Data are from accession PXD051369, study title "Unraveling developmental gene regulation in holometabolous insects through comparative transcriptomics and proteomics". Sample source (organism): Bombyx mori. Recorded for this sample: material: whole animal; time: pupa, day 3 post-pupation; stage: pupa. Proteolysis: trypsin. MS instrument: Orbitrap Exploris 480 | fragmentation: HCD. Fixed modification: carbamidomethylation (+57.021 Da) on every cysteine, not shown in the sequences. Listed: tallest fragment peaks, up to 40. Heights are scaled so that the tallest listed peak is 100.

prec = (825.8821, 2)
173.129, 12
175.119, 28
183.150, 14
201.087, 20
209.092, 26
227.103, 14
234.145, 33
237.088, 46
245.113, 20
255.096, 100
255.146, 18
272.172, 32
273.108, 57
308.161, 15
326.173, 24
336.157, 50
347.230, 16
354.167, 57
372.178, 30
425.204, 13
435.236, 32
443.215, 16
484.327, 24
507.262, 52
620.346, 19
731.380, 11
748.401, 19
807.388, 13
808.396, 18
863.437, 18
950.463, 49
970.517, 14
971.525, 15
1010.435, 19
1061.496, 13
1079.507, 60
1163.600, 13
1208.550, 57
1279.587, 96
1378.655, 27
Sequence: (ac)-ETVAEESDQLCLSK (0.85)
Calculated monoisotopic mass: 1649.7454 Da; Mass error: +2.6 ppm; Bond coverage: 11 of 13; Neutral mass: 1649.750 Da
Ion assignments: 201.087 = int(AE), 234.145 = y2+, 245.113 = a2+, 255.096 = b2-H2O+, 273.108 = b2+, 347.230 = y3+, 354.167 = b3-H2O+, 372.178 = b3+, 425.204 = b4-H2O+, 443.215 = b4+, 507.262 = y4+, 620.346 = y5+, 731.380 = y6-NH3+, 748.401 = y6+, 863.437 = y7+, 950.463 = y8+, 1061.496 = y9-H2O+, 1079.507 = y9+, 1208.550 = y10+, 1279.587 = y11+, 1378.655 = y12+